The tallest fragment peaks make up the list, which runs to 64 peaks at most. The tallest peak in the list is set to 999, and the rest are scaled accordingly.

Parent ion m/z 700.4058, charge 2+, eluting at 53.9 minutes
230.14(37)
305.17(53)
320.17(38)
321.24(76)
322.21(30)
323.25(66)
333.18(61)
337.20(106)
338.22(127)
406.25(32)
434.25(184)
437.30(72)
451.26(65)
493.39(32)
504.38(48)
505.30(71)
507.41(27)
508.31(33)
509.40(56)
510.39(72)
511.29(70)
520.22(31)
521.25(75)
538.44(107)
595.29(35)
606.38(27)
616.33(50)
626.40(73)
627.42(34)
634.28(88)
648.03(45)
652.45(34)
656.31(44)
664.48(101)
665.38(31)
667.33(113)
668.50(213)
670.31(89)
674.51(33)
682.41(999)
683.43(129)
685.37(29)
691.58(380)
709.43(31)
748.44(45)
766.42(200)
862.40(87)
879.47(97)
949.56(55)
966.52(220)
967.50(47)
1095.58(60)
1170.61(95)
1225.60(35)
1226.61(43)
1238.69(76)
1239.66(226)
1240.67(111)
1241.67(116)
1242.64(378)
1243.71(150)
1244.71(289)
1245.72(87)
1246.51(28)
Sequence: (+304.21)-ESLGGNSK(+304.21)
Probability correct: 0.99
Formula: C47[13C]14H104N12[15N]4O20
Theoretical neutral mass: 1398.7964 Da
Backbone bonds with an ion: 7 of 7
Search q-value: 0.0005
Protein: Kinesin-like protein KIF14 (KIF14, Q15058)
Position in protein: 664-671
Protein's organism: Homo sapiens
Measured neutral mass: 1398.797 Da
Peak labels: y(1) (451.26); y(2) (538.44); y(3) (652.45); y(4) (709.43); y(5) (766.42); y(6) (879.47); y(7) (966.52); b(1) (434.25); b(2) (521.25); b(3) (634.28); b(6) (862.40); b(3)-H2O (616.33); a(1) (406.25); a(2) (493.39); a(3) (606.38); precursor-H2O++ (691.58); y(7) iso1 (967.50)

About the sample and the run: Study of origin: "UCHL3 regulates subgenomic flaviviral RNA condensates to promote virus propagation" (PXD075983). The biological source of the sample is Homo sapiens. Enzymatic digestion was performed using trypsin. Instrument: Q Exactive HF (fragmentation by CID). Fragments were measured at unit resolution, so match them within 0.5 m/z.